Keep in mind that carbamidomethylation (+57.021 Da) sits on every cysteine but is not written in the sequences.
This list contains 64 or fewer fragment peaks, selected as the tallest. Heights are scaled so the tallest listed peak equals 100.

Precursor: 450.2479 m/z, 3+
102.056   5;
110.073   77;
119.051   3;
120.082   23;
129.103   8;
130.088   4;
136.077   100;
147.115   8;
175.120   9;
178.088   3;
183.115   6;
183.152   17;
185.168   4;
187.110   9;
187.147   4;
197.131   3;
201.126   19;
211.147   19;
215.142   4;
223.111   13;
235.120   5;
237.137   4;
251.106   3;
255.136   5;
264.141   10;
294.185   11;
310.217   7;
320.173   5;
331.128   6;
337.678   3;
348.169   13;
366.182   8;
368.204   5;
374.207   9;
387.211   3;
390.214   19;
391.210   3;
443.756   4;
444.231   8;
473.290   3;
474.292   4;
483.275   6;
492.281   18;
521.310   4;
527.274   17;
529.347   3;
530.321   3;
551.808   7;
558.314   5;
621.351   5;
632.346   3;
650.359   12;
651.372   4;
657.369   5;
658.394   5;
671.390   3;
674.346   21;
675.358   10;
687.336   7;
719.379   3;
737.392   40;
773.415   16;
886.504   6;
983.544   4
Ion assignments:
102.06 a1
110.07 immonium H
120.08 immonium F
175.12 y1
183.15 internal PL-CO
201.13 a2
211.15 internal PL
235.12 internal HP
237.14 internal VH
255.14 y4-H2O²⁺
264.14 y4²⁺
310.22 internal PLV
337.68 y5²⁺
348.17 b3-H2O
366.18 b3
387.21 y6²⁺
390.21 y3
443.76 y7²⁺
483.28 y8-H2O²⁺
492.28 y8²⁺
527.27 y4
551.81 y9-H2O²⁺
558.31 b5-H2O
674.35 y5
773.42 y6
886.50 y7
983.54 y8
Best candidate: EVHPLVFHTNR
Estimated probability: 99%
PTMs: none | Chemical formula: C61H93N19O16 | Calculated monoisotopic mass: 1347.7048 Da | Share of listed intensity explained: 51% | Peptide ends: one end was not made by the enzyme

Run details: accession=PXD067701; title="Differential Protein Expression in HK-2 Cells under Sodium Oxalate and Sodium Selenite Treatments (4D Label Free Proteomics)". The sample material stems from Homo sapiens. Experimental condition: strain: HK-2; material: cells. The digest was prepared with trypsin. The mass spectrometer used was Q Exactive, with HCD as the fragmentation method.